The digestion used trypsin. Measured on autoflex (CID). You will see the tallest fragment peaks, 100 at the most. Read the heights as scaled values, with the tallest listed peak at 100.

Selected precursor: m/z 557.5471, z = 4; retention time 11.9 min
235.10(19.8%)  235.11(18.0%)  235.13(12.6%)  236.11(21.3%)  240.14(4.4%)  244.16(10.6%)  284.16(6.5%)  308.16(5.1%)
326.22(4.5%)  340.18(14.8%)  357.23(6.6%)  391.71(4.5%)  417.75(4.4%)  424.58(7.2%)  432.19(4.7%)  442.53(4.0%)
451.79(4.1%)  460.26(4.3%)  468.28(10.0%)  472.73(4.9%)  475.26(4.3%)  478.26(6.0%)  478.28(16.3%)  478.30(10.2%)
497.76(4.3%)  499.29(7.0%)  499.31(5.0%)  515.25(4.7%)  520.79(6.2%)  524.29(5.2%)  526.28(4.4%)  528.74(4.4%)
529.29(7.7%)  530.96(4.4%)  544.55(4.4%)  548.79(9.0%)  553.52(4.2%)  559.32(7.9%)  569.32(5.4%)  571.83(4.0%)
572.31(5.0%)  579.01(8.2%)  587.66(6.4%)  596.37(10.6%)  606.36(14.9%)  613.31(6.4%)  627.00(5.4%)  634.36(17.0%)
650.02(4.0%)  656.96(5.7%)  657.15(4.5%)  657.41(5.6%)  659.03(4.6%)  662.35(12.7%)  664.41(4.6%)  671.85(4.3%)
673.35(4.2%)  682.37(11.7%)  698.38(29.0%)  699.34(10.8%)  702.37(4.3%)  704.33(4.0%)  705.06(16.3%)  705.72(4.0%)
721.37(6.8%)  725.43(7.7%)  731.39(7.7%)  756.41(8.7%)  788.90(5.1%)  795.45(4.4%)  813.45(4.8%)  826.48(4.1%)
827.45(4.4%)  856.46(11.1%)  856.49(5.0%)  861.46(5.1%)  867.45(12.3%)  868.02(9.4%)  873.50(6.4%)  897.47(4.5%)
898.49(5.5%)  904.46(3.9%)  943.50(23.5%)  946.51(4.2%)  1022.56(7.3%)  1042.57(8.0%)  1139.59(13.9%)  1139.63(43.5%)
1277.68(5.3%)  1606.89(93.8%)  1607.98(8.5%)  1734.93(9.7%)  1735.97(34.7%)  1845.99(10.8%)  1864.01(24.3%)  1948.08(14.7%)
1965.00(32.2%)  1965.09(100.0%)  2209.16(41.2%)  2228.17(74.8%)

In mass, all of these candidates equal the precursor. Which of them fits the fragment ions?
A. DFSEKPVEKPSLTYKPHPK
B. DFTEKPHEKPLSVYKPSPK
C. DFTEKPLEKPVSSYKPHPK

C. Count of matched b and y ions: 5 for A, 5 for B and 12 for C.

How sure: very strong
Assigned peaks: y17 1965.09; y14 1606.89; y10 1139.63; y16 1864.01; y8 943.50; a2 235.10; y11++ 634.36; y4 478.28; y5 606.36; int. PLE 340.18; y17-NH3 1948.08; int. PVSSYK 662.35; y7 856.46; y16-H2O 1845.99; y2 244.16; int. EKPL 468.28; y15+++ 579.01; y9 1042.57; b13-NH3++ 721.37; int. YKPH 526.28; y14-NH3++ 795.45